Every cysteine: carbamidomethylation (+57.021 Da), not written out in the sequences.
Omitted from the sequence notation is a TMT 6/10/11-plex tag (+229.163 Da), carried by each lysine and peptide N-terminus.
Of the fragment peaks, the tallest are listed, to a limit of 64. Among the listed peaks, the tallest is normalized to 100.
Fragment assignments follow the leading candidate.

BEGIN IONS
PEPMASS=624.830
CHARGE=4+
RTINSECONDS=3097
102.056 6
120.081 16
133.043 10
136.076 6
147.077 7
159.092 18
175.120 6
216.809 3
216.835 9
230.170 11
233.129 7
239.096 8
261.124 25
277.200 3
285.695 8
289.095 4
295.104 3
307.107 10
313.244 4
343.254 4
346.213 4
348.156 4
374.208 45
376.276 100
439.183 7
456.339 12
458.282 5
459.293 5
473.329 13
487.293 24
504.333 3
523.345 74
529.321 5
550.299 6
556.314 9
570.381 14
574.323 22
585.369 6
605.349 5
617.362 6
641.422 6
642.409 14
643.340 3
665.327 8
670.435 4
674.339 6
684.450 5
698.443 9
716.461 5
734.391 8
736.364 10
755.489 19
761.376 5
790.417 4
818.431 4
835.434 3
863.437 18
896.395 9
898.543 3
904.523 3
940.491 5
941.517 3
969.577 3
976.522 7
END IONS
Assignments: 376.28 y1, 473.33 y2, 570.38 y3, 285.70 y3 2+, 641.42 y4, 343.25 b1, 456.34 b2, 716.46 b4, 698.44 b4-H2O, 374.21 int. IPY, 102.06 Imm-E, 120.08 Imm-F, 133.04 Imm-C(cam), 136.08 Imm-Y, 159.09 Imm-W, 230.17 whole tag
Candidate: LIPYTSVEDFDWCAPPK
Probability correct: 0.99
Also possible: -
Mods: only the fixed ones | Elemental formula: C111[13C]8H176N22[15N]2O32S | Matched intensity: 40% | Bonds covered: 7 of 16 | Observed mass: 2495.291 Da | Residues whose order the peaks leave open: P3-Y4, T5-C13

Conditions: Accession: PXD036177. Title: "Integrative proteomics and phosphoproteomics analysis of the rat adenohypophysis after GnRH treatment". Sample species: Rattus norvegicus. Experimental condition: material: adenohypophysis; multiplexed conditions: negative control and GnRH (gonadorelin) treated. Digestion was done with trypsin. Fragment spectra were generated by HCD and measured on Q Exactive HF.